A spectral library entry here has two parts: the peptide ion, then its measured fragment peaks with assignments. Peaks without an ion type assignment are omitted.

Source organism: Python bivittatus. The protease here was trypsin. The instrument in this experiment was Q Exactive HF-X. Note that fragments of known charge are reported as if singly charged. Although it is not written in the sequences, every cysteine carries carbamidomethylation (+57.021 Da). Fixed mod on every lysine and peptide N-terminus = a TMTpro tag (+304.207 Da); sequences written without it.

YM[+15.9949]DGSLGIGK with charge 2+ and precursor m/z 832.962
• 305.214=256 <cleaved tag>
• 440.283=484 <a1>
• 451.320=251 <y1>
• 468.278=335 <b1>
• 508.342=588 <y2>
• 551.315=71 <b2-CH4SO>
• 615.313=43 <b2>
• 621.425=130 <y3>
• 666.342=348 <b3-CH4SO>
• 678.447=411 <y4>
• 723.366=42 <b4-CH4SO>
• 730.341=203 <b3>
• 787.362=34 <b4>
• 791.531=164 <y5>
• 810.396=139 <b5-CH4SO>
• 874.395=114 <b5>
• 878.563=80 <y6>
• 923.480=134 <b6-CH4SO>
• 935.585=481 <y7>
• 959.483=39 <a6>
• 980.501=203 <b7-CH4SO>
• 987.478=102 <b6>
• 1044.500=115 <b7>
• 1050.613=109 <y8>
• 1093.586=229 <b8-CH4SO>
• 1129.586=33 <a8>
• 1133.650=189 <y9-CH4SO>
• 1150.607=81 <b9-CH4SO>
• 1157.582=110 <b8>
• 1197.643=33 <y9>
• 1214.607=42 <b9>
• 1664.916=1000 <parent>
Est. probability: 99%